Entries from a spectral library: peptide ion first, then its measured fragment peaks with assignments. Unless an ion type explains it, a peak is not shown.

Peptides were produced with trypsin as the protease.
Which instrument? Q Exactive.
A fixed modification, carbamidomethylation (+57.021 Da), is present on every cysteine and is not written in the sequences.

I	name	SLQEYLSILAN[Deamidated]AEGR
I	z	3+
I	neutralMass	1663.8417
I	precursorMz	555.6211
m/z, norm. int., Annotation
136.076, 17, immonium Y
157.134, 8, LA-CO internal
159.077, 9, AN[Deamidated]-CO internal
173.129, 31, a2
175.119, 18, y1
185.129, 13, LA internal
187.071, 8, AN[Deamidated] internal
201.123, 13, b2
214.155, 26, LQ-CO internal
232.140, 26, y2
242.150, 21, LQ internal
258.108, 13, QE internal
329.182, 11, b3
361.183, 6, y3
421.173, 13, QEY internal
432.220, 60, y4
534.259, 8, LQEY internal
547.247, 89, y5
618.284, 100, y6
621.288, 12, b5
731.364, 30, y7
803.394, 10, b7-H2O
Confidence: confident, 99%